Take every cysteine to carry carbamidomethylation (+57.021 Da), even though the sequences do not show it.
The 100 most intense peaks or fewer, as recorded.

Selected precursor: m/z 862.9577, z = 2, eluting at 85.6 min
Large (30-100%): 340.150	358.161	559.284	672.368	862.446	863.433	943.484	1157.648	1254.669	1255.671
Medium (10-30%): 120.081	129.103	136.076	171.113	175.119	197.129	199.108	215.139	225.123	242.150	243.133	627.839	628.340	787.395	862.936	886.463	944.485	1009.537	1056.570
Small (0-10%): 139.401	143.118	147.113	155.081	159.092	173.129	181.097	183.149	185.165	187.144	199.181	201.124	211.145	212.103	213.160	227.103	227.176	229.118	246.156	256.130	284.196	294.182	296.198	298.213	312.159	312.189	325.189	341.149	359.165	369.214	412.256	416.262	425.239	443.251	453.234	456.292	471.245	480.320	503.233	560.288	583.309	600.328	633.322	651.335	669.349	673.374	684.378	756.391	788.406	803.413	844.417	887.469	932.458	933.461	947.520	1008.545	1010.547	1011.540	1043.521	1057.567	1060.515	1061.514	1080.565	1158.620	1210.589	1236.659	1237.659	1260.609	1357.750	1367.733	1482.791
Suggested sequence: ELDLPTLGVDIPSAER
Est. probability: 99%
Alternative assignments: nothing close
Mods: none; Monoisotopic mass: 1723.8992 Da; Mass error: +0.9 ppm; Explained intensity: 62%; Backbone bonds with an ion: 10 of 15; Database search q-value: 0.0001; Protein match: Plastid lipid associated protein (Esi_0116_0066, D8LDC7); Protein positions: 294-309; Residues the ladder does not order: E1-L2, P5-T6, P12-E15
Interpreted peaks:
175.119: y1
559.284: y5
672.368: y6
787.395: y7
886.463: y8
943.484: y9
1056.570: y10
1254.669: y12
627.839: y12^2+
684.378: y13^2+
1482.791: y14
243.133: b2
358.161: b3
471.245: b4
669.349: b6
1236.659: y12-H2O
225.123: b2-H2O
340.150: b3-H2O
453.234: b4-H2O
651.335: b6-H2O
215.139: a2
443.251: a4
143.118: int. LG-CO
171.113: int. LG
181.097: int. PT-H2O
183.149: int. LP-CO
199.108: int. PT
201.124: int. LD-CO
211.145: int. LP
229.118: int. LD
256.130: int. PSA
294.182: int. LPT-H2O
312.189: int. LPT
369.214: int. PTLG
425.239: int. VDIP
583.309: int. PTLGVD
359.165: b3 M+1
560.288: y5 M+1
628.340: y12^2+ M+1
673.374: y6 M+1
887.469: y8 M+1
944.485: y9 M+1
1057.567: y10 M+1
1237.659: y12-H2O M+1
1255.671: y12 M+1

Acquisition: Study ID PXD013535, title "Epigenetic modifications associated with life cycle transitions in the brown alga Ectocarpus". Source organism: Ectocarpus siliculosus. Sample details: strain: Ec32; material: histones from isolated nuclei; extract: acid-extracted histones, SDS-PAGE gel band, protease digest. Digestion protease: trypsin. The peptide ions were fragmented by HCD; the mass spectrometer was Q Exactive HF-X.